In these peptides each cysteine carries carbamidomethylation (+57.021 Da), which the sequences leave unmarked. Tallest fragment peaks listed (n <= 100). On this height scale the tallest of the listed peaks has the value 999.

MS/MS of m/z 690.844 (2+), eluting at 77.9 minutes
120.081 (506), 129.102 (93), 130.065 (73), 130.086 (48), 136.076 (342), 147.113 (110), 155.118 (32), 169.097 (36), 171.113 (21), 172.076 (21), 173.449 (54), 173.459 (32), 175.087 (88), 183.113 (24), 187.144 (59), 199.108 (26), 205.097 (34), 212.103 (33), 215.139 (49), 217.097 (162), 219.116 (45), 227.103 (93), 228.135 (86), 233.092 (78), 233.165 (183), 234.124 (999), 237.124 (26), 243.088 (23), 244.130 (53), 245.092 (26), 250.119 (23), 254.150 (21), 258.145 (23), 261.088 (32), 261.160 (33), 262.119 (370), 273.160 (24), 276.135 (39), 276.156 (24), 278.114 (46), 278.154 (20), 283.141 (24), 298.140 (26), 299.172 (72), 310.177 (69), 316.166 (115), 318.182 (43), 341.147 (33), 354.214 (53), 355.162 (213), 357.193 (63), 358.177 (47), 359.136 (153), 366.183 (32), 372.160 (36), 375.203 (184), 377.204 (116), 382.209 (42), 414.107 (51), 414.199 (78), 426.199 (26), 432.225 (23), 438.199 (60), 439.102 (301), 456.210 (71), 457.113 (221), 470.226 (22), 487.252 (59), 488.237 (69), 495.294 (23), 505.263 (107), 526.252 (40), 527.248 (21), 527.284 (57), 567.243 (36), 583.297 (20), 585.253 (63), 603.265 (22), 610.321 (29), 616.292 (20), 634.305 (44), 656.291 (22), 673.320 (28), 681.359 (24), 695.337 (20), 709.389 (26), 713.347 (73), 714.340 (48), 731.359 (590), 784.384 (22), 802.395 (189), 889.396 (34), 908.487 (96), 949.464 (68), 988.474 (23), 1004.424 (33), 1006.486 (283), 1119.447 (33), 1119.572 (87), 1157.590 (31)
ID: NFIGFAPEQTEK
Estimated confidence: 99%
Close rivals: n/a
PTMs: none | Formula: C63H93N15O20 | Monoisotopic mass: 1379.6721 Da | Explained intensity: 62% | Bond coverage: 10 of 11 | Species: Fusobacterium nucleatum | Observed mass: 1379.673 Da | Residues whose order the peaks leave open: N1-F2
Peak labels: 147.113 y1; 276.156 y2; 377.204 y3; 505.263 y4; 634.305 y5; 731.359 y6; 366.183 y6²⁺; 802.395 y7; 949.464 y8; 1006.486 y9; 1119.572 y10; 262.119 b2; 375.203 b3; 432.225 b4; 129.102 y1-H2O; 130.086 y1-NH3; 258.145 y2-H2O; 487.252 y4-H2O; 488.237 y4-NH3; 616.292 y5-H2O; 713.347 y6-H2O; 784.384 y7-H2O; 988.474 y9-H2O; 245.092 b2-NH3; 357.193 b3-H2O; 358.177 b3-NH3; 234.124 a2; 169.097 internal-AP; 171.113 internal-IG; 199.108 internal-PE-CO; 205.097 internal-GF; 227.103 internal-PE; 233.165 internal-FI-CO; 261.160 internal-FI; 276.135 internal-GFA; 298.140 internal-APE; 316.166 internal-FAP; 318.182 internal-FIG; 355.162 internal-PEQ; 426.199 internal-APEQ; 456.210 internal-PEQT; 585.253 internal-PEQTE; 120.081 imm. F

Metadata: In terms of species, the sample is from Fusobacterium nucleatum subsp. nucleatum ATCC 23726. Sample conditions: strain: ATCC 23726; material: cells; genome: NZ_CP028109.1. The enzyme used for digestion was trypsin. The measurements used Orbitrap Fusion as the mass spectrometer and HCD for fragmentation.